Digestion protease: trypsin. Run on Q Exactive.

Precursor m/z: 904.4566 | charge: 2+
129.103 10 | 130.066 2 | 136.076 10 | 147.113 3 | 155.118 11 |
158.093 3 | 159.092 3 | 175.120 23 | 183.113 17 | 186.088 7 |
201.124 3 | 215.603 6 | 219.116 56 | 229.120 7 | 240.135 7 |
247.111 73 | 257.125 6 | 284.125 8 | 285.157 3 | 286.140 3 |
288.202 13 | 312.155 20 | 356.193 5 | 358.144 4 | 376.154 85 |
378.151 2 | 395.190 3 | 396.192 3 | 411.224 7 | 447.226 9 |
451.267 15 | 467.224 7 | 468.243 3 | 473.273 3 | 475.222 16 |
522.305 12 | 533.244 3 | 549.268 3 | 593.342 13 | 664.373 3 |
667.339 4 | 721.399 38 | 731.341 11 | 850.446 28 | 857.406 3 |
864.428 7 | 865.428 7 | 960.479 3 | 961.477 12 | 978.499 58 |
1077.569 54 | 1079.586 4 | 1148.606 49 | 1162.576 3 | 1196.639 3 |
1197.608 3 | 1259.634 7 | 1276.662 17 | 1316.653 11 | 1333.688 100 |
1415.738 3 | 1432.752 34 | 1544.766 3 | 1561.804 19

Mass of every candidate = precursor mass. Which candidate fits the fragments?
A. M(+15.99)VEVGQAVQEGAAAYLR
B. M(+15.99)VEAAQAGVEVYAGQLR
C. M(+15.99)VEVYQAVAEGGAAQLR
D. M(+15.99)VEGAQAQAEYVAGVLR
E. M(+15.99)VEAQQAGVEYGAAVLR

Answer: A (M(+15.99)VEVGQAVQEGAAAYLR). Matching b and y ions: 20 for A, 7 for B, 9 for C, 6 for D and 6 for E.

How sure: near certain, 99%
Labelled peaks:
- immonium Y, 136.076
- y1-NH3, 158.093
- y1, 175.120
- b2-CH4SO, 183.113
- int(GQ), 186.088
- int(VE-CO), 201.124
- a2, 219.116
- int(VE), 229.120
- b2, 247.111
- int(GQA), 257.125
- int(VGQ), 285.157
- int(EVG), 286.140
- y2, 288.202
- b3-CH4SO, 312.155
- int(VGQA), 356.193
- b3-H2O, 358.144
- b3, 376.154
- b4-CH4SO, 411.224
- a4, 447.226
- y3, 451.267
- b5-CH4SO, 468.243
- b4, 475.222
- y4, 522.305
- y5, 593.342
- y6, 664.373
- y13^2, 667.339
- y7, 721.399
- b7, 731.341
- y8, 850.446
- y9-H2O, 960.479
- y9-NH3, 961.477
- y9, 978.499
- y10, 1077.569
- y11, 1148.606
- y12-NH3, 1259.634
- y12, 1276.662
- y13-NH3, 1316.653
- y13, 1333.688
- y14-NH3, 1415.738
- y14, 1432.752
- y15-NH3, 1544.766
- y15, 1561.804